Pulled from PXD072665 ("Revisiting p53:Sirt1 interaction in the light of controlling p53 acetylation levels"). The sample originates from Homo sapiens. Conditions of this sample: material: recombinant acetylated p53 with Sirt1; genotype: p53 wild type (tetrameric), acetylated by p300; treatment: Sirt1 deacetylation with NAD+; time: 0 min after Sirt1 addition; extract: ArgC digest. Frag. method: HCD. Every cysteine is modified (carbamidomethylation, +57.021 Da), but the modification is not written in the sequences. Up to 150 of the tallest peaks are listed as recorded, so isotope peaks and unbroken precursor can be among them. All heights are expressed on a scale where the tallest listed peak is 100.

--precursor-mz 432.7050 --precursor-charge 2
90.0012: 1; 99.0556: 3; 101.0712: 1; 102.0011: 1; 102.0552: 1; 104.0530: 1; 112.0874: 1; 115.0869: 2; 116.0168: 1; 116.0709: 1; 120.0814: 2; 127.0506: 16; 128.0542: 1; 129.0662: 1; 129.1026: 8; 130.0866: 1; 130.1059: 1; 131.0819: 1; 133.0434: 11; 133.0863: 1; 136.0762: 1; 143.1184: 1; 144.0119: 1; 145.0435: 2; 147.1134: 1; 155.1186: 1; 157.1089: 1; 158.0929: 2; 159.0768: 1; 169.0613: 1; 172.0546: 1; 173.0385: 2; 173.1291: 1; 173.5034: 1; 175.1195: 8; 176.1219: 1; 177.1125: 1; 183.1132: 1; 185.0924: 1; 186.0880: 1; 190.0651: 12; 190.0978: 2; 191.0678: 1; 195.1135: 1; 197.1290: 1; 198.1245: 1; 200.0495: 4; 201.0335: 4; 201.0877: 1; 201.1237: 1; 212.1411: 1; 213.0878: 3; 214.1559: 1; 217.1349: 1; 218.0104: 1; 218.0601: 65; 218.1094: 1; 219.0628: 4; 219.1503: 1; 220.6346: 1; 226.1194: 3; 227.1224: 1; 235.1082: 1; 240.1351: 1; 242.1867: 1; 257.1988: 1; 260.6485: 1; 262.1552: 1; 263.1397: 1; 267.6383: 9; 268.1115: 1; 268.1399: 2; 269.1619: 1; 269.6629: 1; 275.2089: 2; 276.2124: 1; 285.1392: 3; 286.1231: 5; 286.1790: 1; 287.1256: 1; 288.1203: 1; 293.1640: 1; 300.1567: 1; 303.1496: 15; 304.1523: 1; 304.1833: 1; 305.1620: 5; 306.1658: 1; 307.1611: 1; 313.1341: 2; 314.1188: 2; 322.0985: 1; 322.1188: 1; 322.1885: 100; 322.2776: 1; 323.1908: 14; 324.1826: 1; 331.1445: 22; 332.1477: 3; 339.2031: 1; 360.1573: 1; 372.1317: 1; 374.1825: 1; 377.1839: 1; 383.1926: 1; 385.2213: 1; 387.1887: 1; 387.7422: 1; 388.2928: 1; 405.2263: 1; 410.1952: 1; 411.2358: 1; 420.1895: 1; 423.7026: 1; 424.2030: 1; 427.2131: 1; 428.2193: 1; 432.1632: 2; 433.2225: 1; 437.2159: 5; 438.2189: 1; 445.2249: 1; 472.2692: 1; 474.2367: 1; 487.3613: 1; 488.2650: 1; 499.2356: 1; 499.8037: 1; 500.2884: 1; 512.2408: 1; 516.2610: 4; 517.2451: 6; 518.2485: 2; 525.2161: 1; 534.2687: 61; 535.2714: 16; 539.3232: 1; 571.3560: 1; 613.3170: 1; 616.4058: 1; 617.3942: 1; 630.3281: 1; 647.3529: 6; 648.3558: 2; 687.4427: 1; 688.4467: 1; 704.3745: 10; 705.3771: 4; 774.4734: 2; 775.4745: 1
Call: CGIPDFR (99%)
Mods: only the fixed ones | Elemental formula: C37H57N11O11S | Monoisotopic mass: 863.3960 Da | Precursor error: -0.6 ppm | Protein match: NAD-dependent protein deacetylase sirtuin-1 (SIRT1, Q96EB6) | Species: Homo sapiens | Precursor neutral mass: 863.395 Da
Fragment annotation:
112.0874 → Imm-R-NH3
120.0814 → Imm-F
133.0434 → a1
157.1089 → y1-H2O
158.0929 → y1-NH3
175.1195 → y1
176.1219 → y1 M+1
185.0924 → internal PD-CO
190.0651 → a2
191.0678 → a2 M+1
200.0495 → b2-H2O
213.0878 → internal PD
218.0601 → b2
219.0628 → b2 M+1
267.6383 → y4++
268.1399 → y4++ M+1
303.1496 → a3
304.1523 → a3 M+1
305.1620 → y2-NH3
306.1658 → y2-NH3 M+1
313.1341 → b3-H2O
322.1885 → y2
323.1908 → y2 M+1
324.1826 → y5++
331.1445 → b3
332.1477 → b3 M+1
360.1573 → internal PDF
383.1926 → internal GIPD
420.1895 → y3-NH3
423.7026 → parent-H2O++
424.2030 → parent-H2O++ M+1
437.2159 → y3
438.2189 → y3 M+1
516.2610 → y4-H2O
517.2451 → y4-NH3
518.2485 → y4-NH3 M+1
525.2161 → b5-H2O
534.2687 → y4
535.2714 → y4 M+1
630.3281 → y5-NH3
647.3529 → y5
648.3558 → y5 M+1
704.3745 → y6
705.3771 → y6 M+1